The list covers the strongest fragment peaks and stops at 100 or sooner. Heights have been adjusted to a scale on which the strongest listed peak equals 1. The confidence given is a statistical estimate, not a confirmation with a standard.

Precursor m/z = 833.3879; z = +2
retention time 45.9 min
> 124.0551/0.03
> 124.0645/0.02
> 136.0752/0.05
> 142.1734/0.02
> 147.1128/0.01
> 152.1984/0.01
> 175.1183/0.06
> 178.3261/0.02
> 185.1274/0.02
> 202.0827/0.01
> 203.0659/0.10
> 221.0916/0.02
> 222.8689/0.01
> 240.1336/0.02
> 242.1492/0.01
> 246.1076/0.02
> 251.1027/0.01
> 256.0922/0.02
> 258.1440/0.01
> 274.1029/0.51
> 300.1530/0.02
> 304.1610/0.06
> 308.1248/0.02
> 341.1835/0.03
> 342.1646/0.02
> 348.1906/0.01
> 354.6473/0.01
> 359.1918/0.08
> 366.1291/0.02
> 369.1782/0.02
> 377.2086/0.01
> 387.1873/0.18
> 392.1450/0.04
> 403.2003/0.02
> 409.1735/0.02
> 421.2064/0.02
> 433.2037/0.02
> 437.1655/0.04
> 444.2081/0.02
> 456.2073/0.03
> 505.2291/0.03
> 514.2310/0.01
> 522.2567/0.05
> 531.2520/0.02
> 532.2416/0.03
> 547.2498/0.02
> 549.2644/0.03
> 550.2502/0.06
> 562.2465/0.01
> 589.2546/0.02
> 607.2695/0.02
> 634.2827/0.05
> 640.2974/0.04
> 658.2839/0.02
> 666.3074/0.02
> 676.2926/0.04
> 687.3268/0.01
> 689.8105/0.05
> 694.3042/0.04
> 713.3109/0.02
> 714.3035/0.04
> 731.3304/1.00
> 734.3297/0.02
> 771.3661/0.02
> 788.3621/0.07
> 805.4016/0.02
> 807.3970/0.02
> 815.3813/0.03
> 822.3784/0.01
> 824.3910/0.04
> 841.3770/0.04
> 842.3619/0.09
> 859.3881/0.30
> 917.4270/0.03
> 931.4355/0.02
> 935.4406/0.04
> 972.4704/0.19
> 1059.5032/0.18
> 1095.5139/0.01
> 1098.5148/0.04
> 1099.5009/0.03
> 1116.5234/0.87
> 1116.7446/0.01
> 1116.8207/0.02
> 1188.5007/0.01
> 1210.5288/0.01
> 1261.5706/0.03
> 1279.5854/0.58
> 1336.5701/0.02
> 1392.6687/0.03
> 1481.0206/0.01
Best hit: SDALYGSLQPSNEER
Probability correct: 99%
Mods: none; Theoretical neutral mass: 1664.7642 Da; Explained intensity: 85%; Bonds covered: 13 of 14; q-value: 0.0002; Residues the ladder does not order: S1-D2
Peak labels: immonium Y = 136.0752, y1 = 175.1183, AL internal = 185.1274, SN internal = 202.0827, b2 = 203.0659, YG internal = 221.0916, GSL-H2O internal = 240.1336, LQ internal = 242.1492, a3 = 246.1076, b3-H2O = 256.0922, GSL internal = 258.1440, b3 = 274.1029, DAL internal = 300.1530, y2 = 304.1610, YGS internal = 308.1248, ALY internal = 348.1906, a4 = 359.1918, b4-H2O = 369.1782, b4 = 387.1873, LYGS internal = 421.2064, y3 = 433.2037, a5 = 522.2567, b5-H2O = 532.2416, y4 = 547.2498, b5 = 550.2502, b6-H2O = 589.2546, b6 = 607.2695, y5 = 634.2827, y11(2+) = 640.2974, a7 = 666.3074, b7-H2O = 676.2926, b7 = 694.3042, y6-NH3 = 714.3035, y6 = 731.3304, precursor-H2O(2+) = 824.3910, y7-H2O = 841.3770, y7-NH3 = 842.3619, y7 = 859.3881, b9-H2O = 917.4270, b9 = 935.4406, y8 = 972.4704, y9 = 1059.5032, y10-H2O = 1098.5148, y10-NH3 = 1099.5009, y10 = 1116.5234, y11-H2O = 1261.5706, y11 = 1279.5854, y12 = 1392.6687

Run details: Species in the dataset: Yarrowia lipolytica and Rhodotorula toruloides. The proteins had been digested by trypsin. Fragment ions were generated by HCD.